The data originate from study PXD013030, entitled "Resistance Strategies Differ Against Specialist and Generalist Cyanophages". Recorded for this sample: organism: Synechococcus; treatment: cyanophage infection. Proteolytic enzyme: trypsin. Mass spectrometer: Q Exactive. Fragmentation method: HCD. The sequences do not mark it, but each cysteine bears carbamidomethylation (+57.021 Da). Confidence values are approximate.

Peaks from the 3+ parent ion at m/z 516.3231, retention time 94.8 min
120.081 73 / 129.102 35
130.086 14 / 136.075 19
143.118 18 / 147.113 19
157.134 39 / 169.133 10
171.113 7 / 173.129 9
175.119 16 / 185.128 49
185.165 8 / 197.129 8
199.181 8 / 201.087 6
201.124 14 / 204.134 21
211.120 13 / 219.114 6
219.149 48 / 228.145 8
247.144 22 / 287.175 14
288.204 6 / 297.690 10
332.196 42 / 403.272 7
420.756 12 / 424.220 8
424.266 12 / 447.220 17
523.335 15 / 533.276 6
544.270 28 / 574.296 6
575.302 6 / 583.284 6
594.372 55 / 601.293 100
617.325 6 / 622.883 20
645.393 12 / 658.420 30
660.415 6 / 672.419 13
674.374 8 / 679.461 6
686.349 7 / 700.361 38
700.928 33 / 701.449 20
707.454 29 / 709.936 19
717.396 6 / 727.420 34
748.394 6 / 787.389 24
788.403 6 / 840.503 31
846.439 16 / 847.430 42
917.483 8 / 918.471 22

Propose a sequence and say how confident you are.
ARPVVAIIGRPNVGK - secure

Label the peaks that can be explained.
129.102 is y1-H2O | 130.086 is y1-NH3 | 147.113 is y1 | 204.134 is y2 | 211.120 is b2-NH3 | 228.145 is b2 | 297.690 is b6^2+ | 420.756 is y8^2+ | 424.266 is b4 | 523.335 is b5 | 594.372 is b6 | 622.883 is b12^2+ | 660.415 is y13^2+ | 672.419 is b13^2+ | 679.461 is a7 | 700.928 is b14^2+ | 707.454 is b7 | 727.420 is y7 | 840.503 is y8

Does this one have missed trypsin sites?
It has none.

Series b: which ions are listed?
b2, b4, b5, b6, b7, b12, b13 and b14.

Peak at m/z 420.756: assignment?
The identity of the m/z 420.756 peak is y8^2+: the last 8 residues (IGRPNVGK), charge 2+.